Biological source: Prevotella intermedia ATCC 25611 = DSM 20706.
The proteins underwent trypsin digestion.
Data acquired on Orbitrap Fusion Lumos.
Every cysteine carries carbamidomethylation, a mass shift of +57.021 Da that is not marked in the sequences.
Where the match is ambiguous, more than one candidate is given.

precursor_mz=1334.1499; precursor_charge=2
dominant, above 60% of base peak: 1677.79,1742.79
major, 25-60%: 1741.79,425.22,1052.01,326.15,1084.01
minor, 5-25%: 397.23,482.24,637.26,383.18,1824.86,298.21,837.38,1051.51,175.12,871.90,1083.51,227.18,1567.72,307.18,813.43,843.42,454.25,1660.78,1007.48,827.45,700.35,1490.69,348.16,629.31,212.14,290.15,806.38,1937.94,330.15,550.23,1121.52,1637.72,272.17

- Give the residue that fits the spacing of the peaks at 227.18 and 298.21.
  For a gap of 71.03, the match is alanine (A), with residue mass 71.04.

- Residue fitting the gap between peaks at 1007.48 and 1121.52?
  They sit 114.04 apart, and that matches asparagine (N) (residue mass 114.04).

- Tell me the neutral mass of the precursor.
  The value is 2666.285 Da, the product of (m/z − 1.00728) and 2.

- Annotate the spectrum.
  175.12 (y1) | 290.15 (y2) | 550.23 (y4) | 637.26 (y5) | 837.38 (y7) | 1007.48 (y9) | 1121.52 (y10) | 1741.79 (y16) | 1083.51 (y20++) | 227.18 (b2) | 298.21 (b3) | 827.45 (b8) | 1677.79 (y16-CH4SO) | 1051.51 (y20-CH4SO++) | 326.15 (internal-PPM) | 383.18 (internal-GPPM) | 425.22 (internal-PPMV) | 482.24 (internal-PMVPG) | 629.31 (internal-PMVPGF) | 1052.01 (y20-CH4SO++ iso1) | 1084.01 (y20++ iso1) | 1742.79 (y16 iso1)

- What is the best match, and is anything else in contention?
  ILAFGPPMVPGFTM[Oxidation]ANGLSISMEDR
Match confidence: very strong, 99%

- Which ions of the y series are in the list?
  y1, y2, y4, y5, y7, y9, y10, y16 and y20.

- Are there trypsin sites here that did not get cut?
  None present.

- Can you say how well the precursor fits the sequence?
  With a calculated m/z of 1334.1526, the error comes to -2.0 ppm.